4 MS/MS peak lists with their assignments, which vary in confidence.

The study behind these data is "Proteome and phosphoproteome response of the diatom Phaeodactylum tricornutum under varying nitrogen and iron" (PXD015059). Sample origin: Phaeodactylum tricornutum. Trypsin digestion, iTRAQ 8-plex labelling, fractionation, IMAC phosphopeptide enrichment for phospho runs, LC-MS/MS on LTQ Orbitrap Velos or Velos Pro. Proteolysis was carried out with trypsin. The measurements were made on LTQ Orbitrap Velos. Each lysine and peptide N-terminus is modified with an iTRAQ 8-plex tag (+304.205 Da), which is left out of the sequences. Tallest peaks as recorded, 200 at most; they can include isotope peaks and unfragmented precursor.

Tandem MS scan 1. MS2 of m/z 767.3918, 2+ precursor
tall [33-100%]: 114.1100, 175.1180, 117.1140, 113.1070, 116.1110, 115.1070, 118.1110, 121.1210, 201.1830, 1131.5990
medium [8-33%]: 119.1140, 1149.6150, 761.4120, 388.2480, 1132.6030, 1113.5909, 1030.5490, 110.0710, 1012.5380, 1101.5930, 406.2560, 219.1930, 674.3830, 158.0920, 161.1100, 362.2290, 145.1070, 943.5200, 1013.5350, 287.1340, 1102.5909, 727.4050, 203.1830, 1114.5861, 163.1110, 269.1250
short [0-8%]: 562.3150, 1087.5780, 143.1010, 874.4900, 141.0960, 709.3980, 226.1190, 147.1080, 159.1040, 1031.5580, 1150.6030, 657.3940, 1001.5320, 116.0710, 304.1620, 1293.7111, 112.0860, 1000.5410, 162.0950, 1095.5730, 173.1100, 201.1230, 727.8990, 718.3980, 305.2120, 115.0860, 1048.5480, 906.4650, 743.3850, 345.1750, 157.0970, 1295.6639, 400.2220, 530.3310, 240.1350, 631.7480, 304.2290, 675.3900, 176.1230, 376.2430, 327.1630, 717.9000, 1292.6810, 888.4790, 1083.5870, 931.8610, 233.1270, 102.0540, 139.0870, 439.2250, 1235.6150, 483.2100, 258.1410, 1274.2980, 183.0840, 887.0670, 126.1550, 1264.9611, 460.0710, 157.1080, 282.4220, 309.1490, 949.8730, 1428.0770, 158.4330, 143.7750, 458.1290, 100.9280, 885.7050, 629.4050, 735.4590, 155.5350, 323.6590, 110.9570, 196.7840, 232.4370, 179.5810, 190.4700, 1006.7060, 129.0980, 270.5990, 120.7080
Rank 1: TSS[Phospho]LSGSLLER [secure, 98%]
Peak annotations: 102.0540 = E immonium | 112.0860 = R-NH3 immonium | 113.1070 = tag reporter | 114.1100 = tag reporter | 115.1070 = tag reporter | 116.1110 = tag reporter | 117.1140 = tag reporter | 118.1110 = tag reporter | 119.1140 = tag reporter | 121.1210 = tag reporter | 157.1080 = y1-H2O | 158.0920 = y1-NH3 | 175.1180 = y1 | 176.1230 = y1+i | 287.1340 = y2-NH3 | 304.1620 = y2 | 305.2120 = cleaved tag | 345.1750 = internal LSGS | 400.2220 = y3-NH3 | 406.2560 = b1 | 530.3310 = y4 | 562.3150 = b3-H3PO4 | 674.3830 = y6 | 675.3900 = y6+i | 718.3980 = precursor-H3PO4(2+) | 761.4120 = y7 | 874.4900 = y8 | 906.4650 = b7-H3PO4 | 943.5200 = y9-H3PO4 | 1030.5490 = y10-H3PO4 | 1031.5580 = y10-H3PO4+i

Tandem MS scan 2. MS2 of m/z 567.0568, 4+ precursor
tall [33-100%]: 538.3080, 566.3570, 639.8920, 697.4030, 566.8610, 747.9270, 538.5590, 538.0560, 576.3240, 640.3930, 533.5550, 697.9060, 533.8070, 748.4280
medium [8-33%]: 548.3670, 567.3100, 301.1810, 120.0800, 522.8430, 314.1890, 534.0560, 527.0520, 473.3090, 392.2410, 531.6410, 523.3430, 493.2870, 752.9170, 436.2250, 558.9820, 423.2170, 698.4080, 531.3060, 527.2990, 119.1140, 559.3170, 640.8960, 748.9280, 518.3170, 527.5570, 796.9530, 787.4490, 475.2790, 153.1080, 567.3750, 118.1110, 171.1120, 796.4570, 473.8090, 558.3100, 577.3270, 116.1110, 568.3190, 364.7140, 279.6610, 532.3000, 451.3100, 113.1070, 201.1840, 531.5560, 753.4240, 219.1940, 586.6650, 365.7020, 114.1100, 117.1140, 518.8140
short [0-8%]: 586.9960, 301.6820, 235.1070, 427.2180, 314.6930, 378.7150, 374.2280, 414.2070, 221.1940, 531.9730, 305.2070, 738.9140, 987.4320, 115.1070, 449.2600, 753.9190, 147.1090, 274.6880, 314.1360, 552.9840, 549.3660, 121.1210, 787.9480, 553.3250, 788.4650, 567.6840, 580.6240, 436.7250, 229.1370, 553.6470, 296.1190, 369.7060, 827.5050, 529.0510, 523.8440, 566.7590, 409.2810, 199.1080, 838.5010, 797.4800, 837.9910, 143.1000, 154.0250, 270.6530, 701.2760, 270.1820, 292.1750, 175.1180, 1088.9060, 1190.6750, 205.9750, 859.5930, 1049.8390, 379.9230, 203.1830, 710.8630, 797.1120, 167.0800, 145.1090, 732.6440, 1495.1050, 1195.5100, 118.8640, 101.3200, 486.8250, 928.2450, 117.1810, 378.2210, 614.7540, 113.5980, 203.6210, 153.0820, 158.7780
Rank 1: STT[Phospho]PTDFSVQRLPK [probable, 95%]
Peak annotations: 113.1070 = tag reporter | 114.1100 = tag reporter | 115.1070 = tag reporter | 116.1110 = tag reporter | 117.1140 = tag reporter | 118.1110 = tag reporter | 119.1140 = tag reporter | 121.1210 = tag reporter | 274.6880 = y2(2+) | 314.1360 = internal PTD | 392.2410 = b1 | 409.2810 = y4(2+) | 451.3100 = y1 | 473.3090 = y5(2+) | 473.8090 = y5(2+)+i | 475.2790 = b2-H2O | 493.2870 = b2 | 522.8430 = y6(2+) | 523.3430 = y6(2+)+i | 523.8440 = y6(2+)+2i | 531.3060 = y11(3+) | 531.6410 = y11(3+)+i | 531.9730 = y11(3+)+2i | 548.3670 = y2 | 549.3660 = y2+i | 576.3240 = b3-H3PO4 | 577.3270 = b3-H3PO4+i | 639.8920 = y8(2+) | 640.3930 = y8(2+)+i | 640.8960 = y8(2+)+2i | 697.4030 = y9(2+) | 697.9060 = y9(2+)+i | 698.4080 = y9(2+)+2i | 738.9140 = y10-H2O(2+) | 747.9270 = y10(2+) | 748.4280 = y10(2+)+i | 748.9280 = y10(2+)+2i | 787.4490 = y11-H2O(2+) | 787.9480 = y11-H2O(2+)+i | 796.4570 = y11(2+) | 796.9530 = y11(2+)+i | 987.4320 = b6

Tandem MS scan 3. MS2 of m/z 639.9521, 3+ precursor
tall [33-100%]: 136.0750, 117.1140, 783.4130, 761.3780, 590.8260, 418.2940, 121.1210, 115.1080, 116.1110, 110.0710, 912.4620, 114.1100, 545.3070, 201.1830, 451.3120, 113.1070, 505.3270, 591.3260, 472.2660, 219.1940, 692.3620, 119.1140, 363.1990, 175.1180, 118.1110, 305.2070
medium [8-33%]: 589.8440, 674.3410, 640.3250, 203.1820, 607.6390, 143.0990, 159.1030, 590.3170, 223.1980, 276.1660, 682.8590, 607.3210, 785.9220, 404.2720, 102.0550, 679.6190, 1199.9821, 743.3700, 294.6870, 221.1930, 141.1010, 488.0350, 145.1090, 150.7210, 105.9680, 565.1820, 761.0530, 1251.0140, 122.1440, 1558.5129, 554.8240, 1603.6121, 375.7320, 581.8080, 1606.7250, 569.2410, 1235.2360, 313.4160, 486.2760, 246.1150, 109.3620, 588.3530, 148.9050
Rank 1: LSYDEM[Oxidation]SES[Phospho]ISTR [probable, 85%]; alternatively LSYDEM[Oxidation]S[Phospho]ESISTR [outside chance, 10%]; alternatively LSYDEM[Oxidation]SESIS[Phospho]TR [outside chance, 5%]
Peak annotations, taking the likeliest candidate: 102.0550 = E immonium | 113.1070 = tag reporter | 114.1100 = tag reporter | 115.1080 = tag reporter | 116.1110 = tag reporter | 117.1140 = tag reporter | 118.1110 = tag reporter | 119.1140 = tag reporter | 121.1210 = tag reporter | 136.0750 = Y immonium | 175.1180 = y1 | 276.1660 = y2 | 363.1990 = y3 | 418.2940 = b1 | 505.3270 = b2 | 545.3070 = y5-H3PO4 | 674.3410 = y6-H3PO4 | 761.3780 = y7-H3PO4 | 783.4130 = b4 | 912.4620 = b5

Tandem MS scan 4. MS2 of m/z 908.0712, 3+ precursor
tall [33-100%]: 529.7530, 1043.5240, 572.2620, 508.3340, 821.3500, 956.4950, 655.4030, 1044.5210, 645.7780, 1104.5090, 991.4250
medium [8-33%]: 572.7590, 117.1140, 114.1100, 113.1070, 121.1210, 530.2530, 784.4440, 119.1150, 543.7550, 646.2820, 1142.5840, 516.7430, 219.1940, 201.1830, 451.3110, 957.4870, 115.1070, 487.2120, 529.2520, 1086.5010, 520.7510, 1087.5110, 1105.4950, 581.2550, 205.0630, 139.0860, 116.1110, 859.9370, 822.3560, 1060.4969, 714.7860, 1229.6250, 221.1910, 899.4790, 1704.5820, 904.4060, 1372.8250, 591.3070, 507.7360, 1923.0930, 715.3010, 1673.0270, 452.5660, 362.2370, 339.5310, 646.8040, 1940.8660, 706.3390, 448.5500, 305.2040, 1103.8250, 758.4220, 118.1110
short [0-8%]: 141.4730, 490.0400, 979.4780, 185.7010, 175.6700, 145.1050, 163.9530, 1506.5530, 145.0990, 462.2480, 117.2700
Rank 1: GGGDDDTS[Phospho]IGM[Oxidation]SSVSGDEFGK [uncertain, 60%]; alternatively GGGDDDT[Phospho]SIGM[Oxidation]SSVSGDEFGK [outside chance, 30%]
Peak annotations, taking the likeliest candidate: 113.1070 = tag reporter | 114.1100 = tag reporter | 115.1070 = tag reporter | 116.1110 = tag reporter | 117.1140 = tag reporter | 118.1110 = tag reporter | 119.1150 = tag reporter | 121.1210 = tag reporter | 205.0630 = internal GM[Oxidation] | 362.2370 = b1 | 451.3110 = y1 | 508.3340 = y2 | 591.3070 = b4 | 655.4030 = y3 | 706.3390 = b5 | 784.4440 = y4 | 821.3500 = b6 | 822.3560 = b6+i | 899.4790 = y5 | 904.4060 = b7-H2O | 956.4950 = y6 | 991.4250 = b8-H3PO4 | 1043.5240 = y7 | 1044.5210 = y7+i | 1104.5090 = b9-H3PO4 | 1142.5840 = y8 | 1229.6250 = y9